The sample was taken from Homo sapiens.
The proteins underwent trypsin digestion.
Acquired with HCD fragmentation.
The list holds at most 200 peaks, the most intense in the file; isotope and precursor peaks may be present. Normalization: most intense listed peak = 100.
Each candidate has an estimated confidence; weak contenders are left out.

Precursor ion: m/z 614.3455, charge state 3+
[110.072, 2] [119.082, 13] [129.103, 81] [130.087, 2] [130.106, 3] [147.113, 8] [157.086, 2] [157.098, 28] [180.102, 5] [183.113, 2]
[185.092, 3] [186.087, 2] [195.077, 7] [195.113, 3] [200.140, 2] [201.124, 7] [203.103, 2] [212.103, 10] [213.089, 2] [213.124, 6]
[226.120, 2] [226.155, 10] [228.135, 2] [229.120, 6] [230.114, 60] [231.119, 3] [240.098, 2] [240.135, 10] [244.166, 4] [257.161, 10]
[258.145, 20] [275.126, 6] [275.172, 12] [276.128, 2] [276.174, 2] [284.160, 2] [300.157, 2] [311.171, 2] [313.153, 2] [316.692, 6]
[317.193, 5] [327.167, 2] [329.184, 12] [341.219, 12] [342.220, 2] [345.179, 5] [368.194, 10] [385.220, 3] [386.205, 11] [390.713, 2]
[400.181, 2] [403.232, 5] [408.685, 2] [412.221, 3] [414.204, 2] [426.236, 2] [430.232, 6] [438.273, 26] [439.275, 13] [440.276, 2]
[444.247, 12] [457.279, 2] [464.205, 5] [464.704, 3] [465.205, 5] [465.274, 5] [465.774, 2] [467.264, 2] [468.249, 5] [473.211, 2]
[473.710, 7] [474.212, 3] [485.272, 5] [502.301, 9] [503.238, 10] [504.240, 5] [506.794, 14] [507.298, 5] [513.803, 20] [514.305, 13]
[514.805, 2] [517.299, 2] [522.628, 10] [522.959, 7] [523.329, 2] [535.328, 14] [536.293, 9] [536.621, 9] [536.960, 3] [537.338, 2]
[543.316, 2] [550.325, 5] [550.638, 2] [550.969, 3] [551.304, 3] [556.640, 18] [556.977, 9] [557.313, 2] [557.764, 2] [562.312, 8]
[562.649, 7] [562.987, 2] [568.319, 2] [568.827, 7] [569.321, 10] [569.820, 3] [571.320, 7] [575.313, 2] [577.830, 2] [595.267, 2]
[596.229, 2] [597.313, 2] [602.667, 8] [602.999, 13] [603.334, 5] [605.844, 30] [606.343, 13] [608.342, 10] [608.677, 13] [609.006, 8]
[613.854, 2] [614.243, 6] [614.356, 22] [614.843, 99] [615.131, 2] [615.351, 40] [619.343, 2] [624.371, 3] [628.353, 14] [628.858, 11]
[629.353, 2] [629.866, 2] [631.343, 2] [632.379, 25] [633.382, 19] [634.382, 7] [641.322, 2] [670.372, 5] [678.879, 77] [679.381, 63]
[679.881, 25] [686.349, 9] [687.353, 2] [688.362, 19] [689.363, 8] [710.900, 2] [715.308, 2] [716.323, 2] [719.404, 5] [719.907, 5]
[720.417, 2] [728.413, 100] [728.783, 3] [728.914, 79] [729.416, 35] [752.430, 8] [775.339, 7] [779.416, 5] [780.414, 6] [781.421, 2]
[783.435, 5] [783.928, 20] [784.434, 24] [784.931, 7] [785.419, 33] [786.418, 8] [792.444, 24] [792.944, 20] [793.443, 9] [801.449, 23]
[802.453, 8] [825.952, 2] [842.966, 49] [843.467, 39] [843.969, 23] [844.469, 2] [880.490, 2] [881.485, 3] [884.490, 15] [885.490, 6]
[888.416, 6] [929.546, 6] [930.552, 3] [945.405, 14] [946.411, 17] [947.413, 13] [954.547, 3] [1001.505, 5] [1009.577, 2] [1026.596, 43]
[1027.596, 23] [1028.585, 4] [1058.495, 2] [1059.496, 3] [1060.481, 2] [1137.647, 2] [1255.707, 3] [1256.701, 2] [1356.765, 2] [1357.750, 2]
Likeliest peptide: GVTQVTTQPKLGEVQQK
Est. probability: 99%
Mods: none
Theoretical neutral mass: 1840.0054 Da
Precursor error: +5.0 ppm
Explained intensity: 63%
Backbone bonds with an ion: 15 of 16
From protein: mRNA-capping enzyme (RNGTT, O60942)
Species: Homo sapiens
Measured neutral mass: 1840.015 Da
Stretches of unproven order: G1-V2
Matched peaks:
147.113: y1
275.172: y2
403.232: y3
502.301: y4
631.343: y5
688.362: y6
801.449: y7
929.546: y8
465.274: y8^2
1026.596: y9
513.803: y9^2
577.830: y10^2
1255.707: y11
628.353: y11^2
1356.765: y12
678.879: y12^2
728.413: y13^2
792.444: y14^2
842.966: y15^2
562.312: y15^3
157.098: b2
258.145: b3
386.205: b4
485.272: b5
605.844: b12^2
670.372: b13^2
719.907: b14^2
783.928: b15^2
130.087: y1-NH3
257.161: y2-H2O
385.220: y3-H2O
783.435: y7-H2O
1009.577: y9-NH3
569.321: y10-NH3^2
619.343: y11-H2O^2
719.404: y13-H2O^2
240.135: b3-H2O
368.194: b4-H2O
467.264: b5-H2O
468.249: b5-NH3
568.827: b11-NH3^2
710.900: b14-H2O^2
129.103: a2
457.279: a5
608.342: parent-H2O^3
183.113: internal-VT-H2O
185.092: internal-TT-H2O
200.140: internal-QV-CO
201.124: internal-VT
203.103: internal-TT
212.103: internal-TQ-H2O
226.120: internal-QP
226.155: internal-PK
228.135: internal-QV
229.120: internal-EV
230.114: internal-TQ
300.157: internal-LGE
311.171: internal-VTQ-H2O
327.167: internal-TQP
329.184: internal-VTQ
430.232: internal-TQVT
624.371: internal-PKLGEV
130.106: a2 isotope
231.119: internal-TQ isotope
276.174: y2 isotope
465.774: y8^2 isotope
514.305: y9^2 isotope
514.805: y9^2 2nd isotope
562.649: y15^3 isotope
562.987: y15^3 2nd isotope
569.820: y10-NH3^2 isotope
606.343: b12^2 isotope
608.677: parent-H2O^3 isotope
609.006: parent-H2O^3 2nd isotope
628.858: y11^2 isotope
679.381: y12^2 isotope
679.881: y12^2 2nd isotope
689.363: y6 isotope
728.914: y13^2 isotope
729.416: y13^2 2nd isotope
784.434: b15^2 isotope
784.931: b15^2 2nd isotope
792.944: y14^2 isotope
793.443: y14^2 2nd isotope
802.453: y7 isotope
843.467: y15^2 isotope
843.969: y15^2 2nd isotope
844.469: y15^2 3rd isotope
930.552: y8 isotope
1027.596: y9 isotope
1256.701: y11 isotope